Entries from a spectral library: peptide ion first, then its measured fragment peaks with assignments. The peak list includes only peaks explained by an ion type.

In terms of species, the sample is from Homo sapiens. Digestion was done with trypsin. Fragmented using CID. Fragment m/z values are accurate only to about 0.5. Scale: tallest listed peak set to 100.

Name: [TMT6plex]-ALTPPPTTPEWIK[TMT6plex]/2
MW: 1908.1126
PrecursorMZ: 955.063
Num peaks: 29
301.3 9 b1
376.3 10 y1
386.3 4 a2
414.3 20 b2
471.3 11 y2-H2O
487.4 4 a3
489.4 4 y2
497.3 6 b3-H2O
515.3 52 b3
516.2 8 b3 13C
594.3 3 b4-H2O
649.5 12 y9(2+)
675.5 9 y3
698.0 41 y10(2+)
901.4 20 y5
902.6 7 y5 13C
946.2 11 precursor-H2O(2+)
1008.8 6 b8
1200.7 9 y8
1201.7 3 y8 13C
1234.8 4 b10
1297.7 13 y9
1298.7 6 y9 13C
1394.9 100 y10
1396.1 48 y10 13C
1496.0 11 y11
1497.0 6 y11 13C
1534.0 5 b12
1609.0 3 y12
Chance of being right: 0.99

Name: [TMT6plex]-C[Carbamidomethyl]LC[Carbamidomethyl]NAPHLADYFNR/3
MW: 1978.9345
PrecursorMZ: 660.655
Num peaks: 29
390.2 10 b1
424.7 15 b5(2+)
503.3 14 b2
518.4 10 y8(2+)
541.9 100 b7(2+)
557.8 11 y9-H2O(2+)
566.9 69 y9(2+)
598.2 34 b8(2+)
599.3 94 y4
624.9 6 b9-H2O(2+)
633.8 22 b9(2+)
654.8 31 precursor-H2O(3+)
691.5 72 b10(2+)
714.3 20 y5
715.3 10 y5 13C
773.3 6 b11(2+)
777.3 29 b4
778.4 6 b4 13C
785.2 72 y6
786.3 18 y6 13C
848.3 92 b5
849.5 22 b5 13C
898.4 55 y7
899.5 26 y7 13C
903.8 11 b13(2+)
1035.5 15 y8
1036.5 8 y8 13C
1132.6 20 y9
1133.5 13 y9 13C
Chance of being right: 0.99